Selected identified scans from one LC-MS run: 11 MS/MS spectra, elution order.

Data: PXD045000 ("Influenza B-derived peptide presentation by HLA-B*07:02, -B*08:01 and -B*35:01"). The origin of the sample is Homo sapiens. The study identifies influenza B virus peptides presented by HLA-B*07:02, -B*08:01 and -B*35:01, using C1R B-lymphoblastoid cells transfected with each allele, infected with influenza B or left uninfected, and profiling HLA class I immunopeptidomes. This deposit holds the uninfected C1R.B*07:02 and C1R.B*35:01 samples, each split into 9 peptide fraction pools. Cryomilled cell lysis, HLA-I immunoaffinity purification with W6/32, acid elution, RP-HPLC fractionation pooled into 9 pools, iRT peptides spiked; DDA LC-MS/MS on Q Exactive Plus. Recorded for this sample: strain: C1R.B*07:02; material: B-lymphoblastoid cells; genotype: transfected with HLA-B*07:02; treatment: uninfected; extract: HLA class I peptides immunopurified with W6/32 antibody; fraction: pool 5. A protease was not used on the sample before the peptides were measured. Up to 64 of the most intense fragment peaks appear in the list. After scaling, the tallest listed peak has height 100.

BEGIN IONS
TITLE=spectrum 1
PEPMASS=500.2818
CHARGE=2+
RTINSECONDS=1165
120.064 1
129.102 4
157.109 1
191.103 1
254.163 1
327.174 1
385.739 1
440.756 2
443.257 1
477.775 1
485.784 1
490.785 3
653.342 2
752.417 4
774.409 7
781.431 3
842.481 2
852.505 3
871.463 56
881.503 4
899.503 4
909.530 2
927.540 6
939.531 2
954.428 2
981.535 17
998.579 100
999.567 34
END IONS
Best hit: KPADRVNVT
Match probability: 95%
PTMs: none | Molecular formula: C42H74N14O14 | Intensity explained: 26% | Bond coverage: 4 of 8
Peaks accounted for:
- 871.463: y8
- 774.409: y7
- 781.431: b7
- 440.756: b8^2
- 120.064: y1

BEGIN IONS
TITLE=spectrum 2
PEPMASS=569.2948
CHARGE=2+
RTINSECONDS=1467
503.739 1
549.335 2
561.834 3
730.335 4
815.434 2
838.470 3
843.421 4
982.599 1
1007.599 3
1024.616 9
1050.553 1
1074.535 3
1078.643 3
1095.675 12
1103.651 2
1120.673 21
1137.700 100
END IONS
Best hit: SPDHRHIYL
Match probability: 90%
PTMs: none | Molecular formula: C51H76N16O14 | Intensity explained: 7% | Bond coverage: 5 of 8
Peaks accounted for:
- 843.421: b7
- 730.335: b6
- 838.470: y6
- 503.739: b8^2
- 1050.553: y8

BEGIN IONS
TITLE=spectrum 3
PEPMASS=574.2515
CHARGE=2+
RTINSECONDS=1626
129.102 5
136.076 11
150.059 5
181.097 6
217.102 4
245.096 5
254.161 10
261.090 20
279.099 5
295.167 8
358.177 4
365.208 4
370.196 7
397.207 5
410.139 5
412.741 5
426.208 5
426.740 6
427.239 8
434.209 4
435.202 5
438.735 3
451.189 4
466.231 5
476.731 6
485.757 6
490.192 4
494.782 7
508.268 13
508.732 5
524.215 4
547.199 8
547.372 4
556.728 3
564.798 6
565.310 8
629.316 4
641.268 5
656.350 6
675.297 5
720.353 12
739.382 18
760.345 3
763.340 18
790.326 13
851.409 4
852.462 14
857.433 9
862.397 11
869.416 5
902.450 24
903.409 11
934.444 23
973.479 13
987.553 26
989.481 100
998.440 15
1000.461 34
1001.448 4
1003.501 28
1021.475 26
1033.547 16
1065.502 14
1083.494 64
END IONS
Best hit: M(+15.99)PLDKHMEM
Match probability: 99%
PTMs: oxidation on M1 | Molecular formula: C47H78N12O15S3 | Intensity explained: 25% | Bond coverage: 8 of 8
Peaks accounted for:
- 1000.461: y8
- 934.444: b8-64
- 261.090: y2-18
- 998.440: b8
- 790.326: y6
- 720.353: b6-18
- 903.409: y7
- 547.199: y4
- 181.097: b2-64
- 150.059: y1
- 245.096: b2
- 675.297: y5
- 869.416: b7
- 435.202: b7^2
- 410.139: y3
- 279.099: y2
- 358.177: b3
- 217.102: a2

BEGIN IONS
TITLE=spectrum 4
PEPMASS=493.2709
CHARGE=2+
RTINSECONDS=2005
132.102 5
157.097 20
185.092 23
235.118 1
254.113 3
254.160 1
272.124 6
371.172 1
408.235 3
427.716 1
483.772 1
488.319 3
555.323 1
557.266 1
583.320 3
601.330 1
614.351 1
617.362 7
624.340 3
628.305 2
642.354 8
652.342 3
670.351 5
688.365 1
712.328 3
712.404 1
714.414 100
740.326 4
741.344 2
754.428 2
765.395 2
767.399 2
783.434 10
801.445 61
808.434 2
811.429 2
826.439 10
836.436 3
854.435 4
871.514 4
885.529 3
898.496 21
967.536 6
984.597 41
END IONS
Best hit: SPSPERSLL
Match probability: 99%
PTMs: none | Molecular formula: C42H72N12O15 | Intensity explained: 71% | Bond coverage: 6 of 8
Peaks accounted for:
- 714.414: y6
- 801.445: y7
- 185.092: b2
- 898.496: y8
- 157.097: a2
- 826.439: a8
- 783.434: y7-18
- 617.362: y5
- 272.124: b3
- 132.102: y1
- 854.435: b8
- 583.320: internal PERSL
- 488.319: y4
- 254.113: b3-18

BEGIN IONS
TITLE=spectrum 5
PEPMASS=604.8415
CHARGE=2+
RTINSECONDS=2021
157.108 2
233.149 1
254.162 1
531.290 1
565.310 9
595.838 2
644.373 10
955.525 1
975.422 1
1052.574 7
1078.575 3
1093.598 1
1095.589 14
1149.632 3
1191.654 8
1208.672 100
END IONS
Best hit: RPPVDIRENL
Match probability: 90%
PTMs: none | Molecular formula: C52H89N17O16 | Intensity explained: 80% | Bond coverage: 4 of 9
Peaks accounted for:
- 1208.672: precursor
- 644.373: y5
- 565.310: b5
- 1052.574: y9
- 595.838: precursor-18^2
- 955.525: y8
- 254.162: b2
- 531.290: y4

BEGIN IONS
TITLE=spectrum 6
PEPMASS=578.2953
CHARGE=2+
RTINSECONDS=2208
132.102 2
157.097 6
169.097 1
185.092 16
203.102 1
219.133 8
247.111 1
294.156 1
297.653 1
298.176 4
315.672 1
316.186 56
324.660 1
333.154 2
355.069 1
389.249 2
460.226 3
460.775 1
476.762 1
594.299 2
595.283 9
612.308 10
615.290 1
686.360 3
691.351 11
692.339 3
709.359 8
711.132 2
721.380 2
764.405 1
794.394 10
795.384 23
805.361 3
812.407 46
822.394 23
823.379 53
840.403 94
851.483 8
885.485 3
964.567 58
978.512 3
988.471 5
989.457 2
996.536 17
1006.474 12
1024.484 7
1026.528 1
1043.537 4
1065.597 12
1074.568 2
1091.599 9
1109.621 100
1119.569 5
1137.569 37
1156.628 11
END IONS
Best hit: QPRTEPMPSL
Match probability: 99%
PTMs: none | Molecular formula: C49H82N14O16S | Intensity explained: 53% | Bond coverage: 5 of 9
Peaks accounted for:
- 840.403: b7
- 316.186: y3
- 823.379: b7-17
- 812.407: a7
- 822.394: b7-18
- 185.092: internal PS
- 1006.474: b9-18
- 691.351: b6-18
- 612.308: b5
- 595.283: b5-17
- 219.133: y2
- 709.359: b6
- 1024.484: b9
- 157.097: internal PS-28
- 298.176: y3-18
- 460.226: b8-18^2
- 692.339: b6-17
- 132.102: y1
- 594.299: b5-18
- 297.653: b5-18^2

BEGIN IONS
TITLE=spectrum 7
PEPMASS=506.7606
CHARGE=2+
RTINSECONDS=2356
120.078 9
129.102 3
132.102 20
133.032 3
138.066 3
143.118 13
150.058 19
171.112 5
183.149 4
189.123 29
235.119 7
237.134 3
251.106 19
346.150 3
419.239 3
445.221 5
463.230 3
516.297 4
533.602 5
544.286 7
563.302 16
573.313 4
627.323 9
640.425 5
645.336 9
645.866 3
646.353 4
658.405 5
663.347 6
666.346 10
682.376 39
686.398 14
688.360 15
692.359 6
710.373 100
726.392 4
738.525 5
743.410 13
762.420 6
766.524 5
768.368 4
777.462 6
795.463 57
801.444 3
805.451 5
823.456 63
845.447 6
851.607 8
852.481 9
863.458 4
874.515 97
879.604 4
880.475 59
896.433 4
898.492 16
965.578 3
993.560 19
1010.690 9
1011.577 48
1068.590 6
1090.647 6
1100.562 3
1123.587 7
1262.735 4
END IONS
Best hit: EPHVVTVTM
Match probability: 90%
PTMs: none | Molecular formula: C44H73N11O14S | Intensity explained: 10% | Bond coverage: 4 of 8
Peaks accounted for:
- 150.058: y1
- 251.106: y2
- 645.336: b6-18
- 544.286: b5-18
- 845.447: b8-18
- 762.420: b7
- 663.347: b6
- 445.221: b4-18
- 863.458: b8
- 463.230: b4
- 346.150: b3-18
Probably co-isolated: HPRATFLGL [z=2] - y1 132.102, y2 189.123, b2 235.119, b5 563.302, b6 710.373, y7 777.462, b7 823.456, y8 874.515, b8 880.475

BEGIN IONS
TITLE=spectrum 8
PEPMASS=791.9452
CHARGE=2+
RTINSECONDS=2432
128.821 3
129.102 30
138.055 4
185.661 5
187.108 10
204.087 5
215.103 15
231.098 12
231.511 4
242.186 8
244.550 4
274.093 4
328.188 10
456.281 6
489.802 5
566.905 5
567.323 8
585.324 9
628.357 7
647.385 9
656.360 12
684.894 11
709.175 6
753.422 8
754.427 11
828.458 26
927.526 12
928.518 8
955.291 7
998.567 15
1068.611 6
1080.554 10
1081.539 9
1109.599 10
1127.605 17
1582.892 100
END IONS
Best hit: DVLKEAVANKGPVSVG
Match probability: 99%
PTMs: none | Molecular formula: C69H119N19O23 | Intensity explained: 45% | Bond coverage: 8 of 15
Peaks accounted for:
- 828.458: y9
- 1127.605: y12
- 998.567: y11
- 215.103: b2
- 656.360: b6
- 927.526: y10
- 754.427: b15^2
- 684.894: y14^2
- 1109.599: y12-18
- 187.108: a2
- 328.188: b3
- 585.324: b5
- 242.186: internal LK
- 567.323: b5-18
- 628.357: y13^2
- 456.281: b4
- 1068.611: b10

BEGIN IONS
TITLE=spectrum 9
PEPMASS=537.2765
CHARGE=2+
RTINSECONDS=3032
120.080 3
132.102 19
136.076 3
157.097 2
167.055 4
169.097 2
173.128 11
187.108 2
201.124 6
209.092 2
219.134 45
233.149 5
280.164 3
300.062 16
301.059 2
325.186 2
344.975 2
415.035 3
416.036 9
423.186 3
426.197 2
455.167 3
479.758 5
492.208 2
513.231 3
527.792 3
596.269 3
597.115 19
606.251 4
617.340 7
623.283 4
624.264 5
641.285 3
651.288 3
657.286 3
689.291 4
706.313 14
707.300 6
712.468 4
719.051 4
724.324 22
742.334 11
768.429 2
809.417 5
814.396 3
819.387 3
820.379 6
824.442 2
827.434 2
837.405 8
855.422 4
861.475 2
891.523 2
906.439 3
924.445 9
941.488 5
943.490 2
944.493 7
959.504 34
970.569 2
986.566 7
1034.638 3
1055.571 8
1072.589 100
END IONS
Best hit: QPVDNSTISL
Match probability: 99%
PTMs: none | Molecular formula: C45H76N12O18 | Intensity explained: 30% | Bond coverage: 5 of 9
Peaks accounted for:
- 219.134: y2
- 724.324: b7-18
- 132.102: y1
- 742.334: b7
- 924.445: b9-18
- 837.405: b8-18
- 201.124: y2-18
- 624.264: b6-17
- 855.422: b8
- 623.283: b6-18
- 423.186: b4-17
- 641.285: b6
- 513.231: internal PVDNS
- 209.092: b2-17
- 426.197: internal PVDN
- 325.186: b3

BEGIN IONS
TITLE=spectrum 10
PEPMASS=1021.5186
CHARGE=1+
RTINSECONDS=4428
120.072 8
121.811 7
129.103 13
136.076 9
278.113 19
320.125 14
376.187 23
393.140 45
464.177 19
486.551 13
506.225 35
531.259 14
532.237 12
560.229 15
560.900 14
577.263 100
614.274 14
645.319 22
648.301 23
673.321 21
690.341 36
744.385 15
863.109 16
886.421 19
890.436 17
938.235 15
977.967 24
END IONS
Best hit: NYDIAIAEL
Match probability: 99%
PTMs: none | Molecular formula: C46H72N10O16 | Intensity explained: 51% | Bond coverage: 6 of 8
Peaks accounted for:
- 577.263: b5
- 393.140: b3
- 690.341: b6
- 506.225: b4
- 673.321: b6-17
- 278.113: b2
- 890.436: b8
- 560.229: b5-17
- 136.076: imm Y

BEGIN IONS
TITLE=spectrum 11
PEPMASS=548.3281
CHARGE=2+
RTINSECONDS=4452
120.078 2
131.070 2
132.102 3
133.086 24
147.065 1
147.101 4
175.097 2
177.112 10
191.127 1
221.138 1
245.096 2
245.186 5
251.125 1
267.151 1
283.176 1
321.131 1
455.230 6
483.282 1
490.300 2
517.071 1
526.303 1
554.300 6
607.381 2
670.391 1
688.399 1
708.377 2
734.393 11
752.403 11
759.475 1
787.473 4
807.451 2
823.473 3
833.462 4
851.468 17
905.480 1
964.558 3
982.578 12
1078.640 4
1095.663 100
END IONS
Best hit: VPM(+15.99)PLPTVLL
Match probability: 90%
PTMs: oxidation on M3 | Molecular formula: C52H90N10O13S | Intensity explained: 30% | Bond coverage: 4 of 9
Peaks accounted for:
- 851.468: b8
- 734.393: b7-18
- 752.403: b7
- 554.300: b5
- 455.230: internal PM(+15.99)PL
- 245.186: y2
- 833.462: b8-18
- 787.473: b8-64
- 132.102: y1
- 823.473: a8
- 964.558: b9
- 490.300: b5-64
- 526.303: a5
- 688.399: b7-64